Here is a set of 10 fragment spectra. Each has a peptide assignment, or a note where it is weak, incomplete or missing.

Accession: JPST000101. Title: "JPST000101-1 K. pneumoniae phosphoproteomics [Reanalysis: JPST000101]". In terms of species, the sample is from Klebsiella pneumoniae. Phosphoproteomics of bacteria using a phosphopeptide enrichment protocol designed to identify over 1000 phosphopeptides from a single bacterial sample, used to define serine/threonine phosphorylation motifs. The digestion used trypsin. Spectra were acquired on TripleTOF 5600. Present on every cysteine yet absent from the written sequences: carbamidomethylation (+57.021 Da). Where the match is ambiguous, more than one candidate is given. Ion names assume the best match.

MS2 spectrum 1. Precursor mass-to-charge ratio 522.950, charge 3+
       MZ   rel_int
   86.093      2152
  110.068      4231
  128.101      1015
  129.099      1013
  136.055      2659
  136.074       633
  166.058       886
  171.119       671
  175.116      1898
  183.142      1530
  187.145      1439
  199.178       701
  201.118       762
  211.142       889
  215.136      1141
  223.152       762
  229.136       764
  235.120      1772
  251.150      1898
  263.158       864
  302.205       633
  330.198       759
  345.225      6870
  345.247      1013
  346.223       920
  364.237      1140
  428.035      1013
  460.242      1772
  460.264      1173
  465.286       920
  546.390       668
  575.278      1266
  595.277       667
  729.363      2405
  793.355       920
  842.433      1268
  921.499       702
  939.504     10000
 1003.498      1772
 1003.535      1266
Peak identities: y(1) at 175.116, y(3) at 345.225, y(5) at 575.278, y(7) at 793.355, y(9) at 1003.498, y(8)-CH4SO at 842.433
First choice: VTLIHPIAM[Oxidation]DDGLR
Chance of being right: 0.60
Not ruled out: none of these, probability 0.40

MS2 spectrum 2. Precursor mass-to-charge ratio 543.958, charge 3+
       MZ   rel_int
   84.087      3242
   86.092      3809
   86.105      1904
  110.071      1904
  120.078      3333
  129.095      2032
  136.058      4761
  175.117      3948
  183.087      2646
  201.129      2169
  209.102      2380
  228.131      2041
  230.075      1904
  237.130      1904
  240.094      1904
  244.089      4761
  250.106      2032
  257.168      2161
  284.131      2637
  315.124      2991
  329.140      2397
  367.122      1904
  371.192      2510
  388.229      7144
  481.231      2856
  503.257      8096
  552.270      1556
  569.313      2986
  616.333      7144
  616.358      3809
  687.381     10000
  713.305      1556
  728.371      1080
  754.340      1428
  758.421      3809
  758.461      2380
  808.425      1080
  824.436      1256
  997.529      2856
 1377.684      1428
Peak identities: y(1) at 175.117, y(3) at 388.229, y(4) at 503.257, y(5) at 616.333, y(6) at 687.381, y(7) at 758.421, y(7)-NH3 2+ at 371.192, b(5)-H2O at 481.231, b(6)-H2O at 552.270, b(8)-H2O at 754.340
First choice: AAINEASDVAALDNVR at M+1
Chance of being right: 0.85
Not ruled out: none of these, probability 0.15

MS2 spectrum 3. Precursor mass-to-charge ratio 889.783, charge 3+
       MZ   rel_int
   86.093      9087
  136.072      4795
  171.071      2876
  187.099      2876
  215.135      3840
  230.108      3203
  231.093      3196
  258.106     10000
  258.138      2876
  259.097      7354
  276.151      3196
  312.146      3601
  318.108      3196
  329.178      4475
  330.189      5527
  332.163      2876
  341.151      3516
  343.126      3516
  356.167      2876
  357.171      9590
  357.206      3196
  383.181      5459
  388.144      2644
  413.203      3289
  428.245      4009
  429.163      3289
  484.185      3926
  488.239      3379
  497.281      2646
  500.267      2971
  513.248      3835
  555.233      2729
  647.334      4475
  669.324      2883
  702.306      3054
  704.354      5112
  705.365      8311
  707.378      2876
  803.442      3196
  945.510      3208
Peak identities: y(6) at 647.334, y(7) at 704.354, y(14) 2+ at 705.365, int GTDN at 388.144
First choice: NSNTEEGLTQLATSYIAAVGGTDNLK
Chance of being right: 0.60
Not ruled out: none of these, probability 0.40

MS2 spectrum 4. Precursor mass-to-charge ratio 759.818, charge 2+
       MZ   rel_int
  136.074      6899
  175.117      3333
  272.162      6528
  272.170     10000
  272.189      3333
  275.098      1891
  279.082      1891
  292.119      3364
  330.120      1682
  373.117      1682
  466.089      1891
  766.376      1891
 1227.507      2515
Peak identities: y(1) at 175.117, y(2) at 272.170, y(10) at 1227.507, b(2)-NH3 at 275.098, imm Y at 136.074
First choice: YQTCAEYDTDPR
Chance of being right: 0.75
Not ruled out: none of these, probability 0.25

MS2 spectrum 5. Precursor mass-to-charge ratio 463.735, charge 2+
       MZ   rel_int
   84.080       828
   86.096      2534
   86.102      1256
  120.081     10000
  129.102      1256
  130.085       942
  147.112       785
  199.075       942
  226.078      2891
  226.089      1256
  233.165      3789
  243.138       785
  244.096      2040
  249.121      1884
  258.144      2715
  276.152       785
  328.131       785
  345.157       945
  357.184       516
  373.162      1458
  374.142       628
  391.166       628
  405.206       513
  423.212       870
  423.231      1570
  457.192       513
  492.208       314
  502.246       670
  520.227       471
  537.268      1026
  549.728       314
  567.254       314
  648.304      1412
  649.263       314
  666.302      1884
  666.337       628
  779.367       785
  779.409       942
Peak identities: y(1) at 147.112, y(2) at 276.152, y(3) at 423.231, y(4) at 537.268, y(5) at 666.302, y(1)-H2O at 129.102, y(1)-NH3 at 130.085, y(2)-H2O at 258.144, y(3)-H2O at 405.206, y(4)-NH3 at 520.227, y(5)-H2O at 648.304, a(2) at 233.165, imm K-NH3 at 84.080, imm L/I at 86.096, imm F at 120.081
First choice: FIENFEK
Chance of being right: 0.99

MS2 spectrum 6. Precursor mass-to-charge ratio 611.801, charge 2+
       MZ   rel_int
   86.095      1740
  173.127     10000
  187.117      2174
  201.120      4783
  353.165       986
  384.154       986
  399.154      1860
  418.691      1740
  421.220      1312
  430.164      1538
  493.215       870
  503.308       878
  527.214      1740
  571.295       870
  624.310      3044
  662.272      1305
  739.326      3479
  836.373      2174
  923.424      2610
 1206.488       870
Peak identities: y(5) at 624.310, y(6) at 739.326, y(7) at 836.373, y(7) 2+ at 418.691, y(8) at 923.424, b(2) at 201.120, a(2) at 173.127, int PN[Deamidated]GE at 399.154, imm L/I at 86.095
First choice: SLVSPN[Deamidated]GEQYK
Chance of being right: 0.90

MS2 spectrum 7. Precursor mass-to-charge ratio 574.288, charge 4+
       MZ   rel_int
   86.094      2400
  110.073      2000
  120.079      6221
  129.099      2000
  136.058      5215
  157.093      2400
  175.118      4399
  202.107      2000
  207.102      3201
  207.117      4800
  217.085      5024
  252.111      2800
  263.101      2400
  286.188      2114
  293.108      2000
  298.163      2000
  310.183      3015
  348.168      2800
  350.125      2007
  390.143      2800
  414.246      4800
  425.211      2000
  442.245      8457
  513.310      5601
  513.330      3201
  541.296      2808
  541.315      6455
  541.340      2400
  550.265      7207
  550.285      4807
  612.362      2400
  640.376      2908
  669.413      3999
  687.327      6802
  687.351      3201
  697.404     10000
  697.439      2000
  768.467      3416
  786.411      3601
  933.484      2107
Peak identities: y(1) at 175.118, y(4) at 550.265, y(5) at 687.327, y(6) at 786.411, y(7) at 933.484, b(4) at 442.245, b(5) at 541.315, b(6) at 640.376, b(7) at 697.404, y(2)-NH3 at 348.168, b(4)-NH3 at 425.211, a(4) at 414.246, a(7) at 669.413, int SE at 217.085, int HN at 252.111, imm H at 110.073, imm F at 120.079
First choice: RGVEVVGVSFDSEFVHNAW[Trp->Kynurenin]R
Chance of being right: 0.40
Not ruled out: none of these, probability 0.60

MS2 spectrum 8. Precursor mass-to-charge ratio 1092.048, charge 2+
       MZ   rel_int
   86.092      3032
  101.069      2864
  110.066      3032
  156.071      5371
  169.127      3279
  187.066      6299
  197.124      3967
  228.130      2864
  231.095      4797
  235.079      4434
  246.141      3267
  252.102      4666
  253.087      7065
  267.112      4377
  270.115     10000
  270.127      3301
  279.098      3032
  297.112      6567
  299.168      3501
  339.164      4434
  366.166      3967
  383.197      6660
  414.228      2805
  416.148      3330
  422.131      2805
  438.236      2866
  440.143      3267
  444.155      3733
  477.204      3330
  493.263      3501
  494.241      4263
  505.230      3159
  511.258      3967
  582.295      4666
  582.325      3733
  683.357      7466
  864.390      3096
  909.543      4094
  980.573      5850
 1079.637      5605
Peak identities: y(2) at 270.115, y(3) at 383.197, y(4) at 511.258, y(5) at 582.295, y(6) at 683.357, y(10) at 1079.637, b(2) at 187.066, b(4) at 416.148, y(2)-NH3 at 253.087, y(4)-NH3 at 494.241, int QVA at 299.168, imm Q at 101.069
First choice: GENDSGSTEVQVALLTAQINH
Chance of being right: 0.60
Not ruled out: none of these, probability 0.40

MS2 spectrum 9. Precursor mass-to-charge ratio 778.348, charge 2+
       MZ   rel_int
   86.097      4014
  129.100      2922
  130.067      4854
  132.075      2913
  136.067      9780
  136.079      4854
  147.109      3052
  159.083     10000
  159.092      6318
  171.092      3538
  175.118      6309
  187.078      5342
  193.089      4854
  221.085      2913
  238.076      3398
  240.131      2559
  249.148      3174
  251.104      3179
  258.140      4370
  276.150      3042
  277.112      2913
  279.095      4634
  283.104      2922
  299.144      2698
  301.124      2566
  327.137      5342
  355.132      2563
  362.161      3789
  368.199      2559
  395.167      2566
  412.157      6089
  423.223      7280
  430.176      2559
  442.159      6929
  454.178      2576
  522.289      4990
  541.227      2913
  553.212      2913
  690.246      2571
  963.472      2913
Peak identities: y(3) at 423.223, y(4) at 522.289, b(4) at 430.176, y(2)-H2O at 258.140, b(4)-H2O at 412.157, b(6)-H2O at 690.246, int YDY at 442.159, int DYYV at 541.227, imm Y at 136.079, imm W at 159.092
First choice: EGWGYDYYVFEK
Chance of being right: 0.75
Not ruled out: none of these, probability 0.25

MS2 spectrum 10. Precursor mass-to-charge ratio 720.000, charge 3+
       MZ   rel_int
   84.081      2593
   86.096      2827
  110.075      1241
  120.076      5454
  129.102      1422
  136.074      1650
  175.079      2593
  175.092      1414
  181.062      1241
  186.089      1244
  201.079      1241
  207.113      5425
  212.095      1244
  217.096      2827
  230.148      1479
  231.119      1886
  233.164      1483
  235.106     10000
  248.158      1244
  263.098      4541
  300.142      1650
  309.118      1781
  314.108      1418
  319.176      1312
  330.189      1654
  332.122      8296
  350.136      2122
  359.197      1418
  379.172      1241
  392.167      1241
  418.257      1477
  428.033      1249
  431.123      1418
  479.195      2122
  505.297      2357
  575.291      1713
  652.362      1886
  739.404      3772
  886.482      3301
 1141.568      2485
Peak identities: y(2) at 248.158, y(5) at 505.297, y(6) at 652.362, y(7) at 739.404, y(8) at 886.482, b(2) at 263.098, b(3) at 350.136, y(1)-H2O at 129.102, y(2)-H2O at 230.148, b(3)-H2O at 332.122, b(4)-H2O at 479.195, a(2) at 235.106, imm K-NH3 at 84.081, imm L/I at 86.096
First choice: DFSFISQQN[Deamidated]GM[Oxidation]FSFSGLTK
Chance of being right: 0.75
Not ruled out: DFSFISQQNGM[Oxidation]FSFSGLTK at M+1, probability 0.05; none of these, probability 0.20
Either deamidation, or the instrument picked a heavier isotope.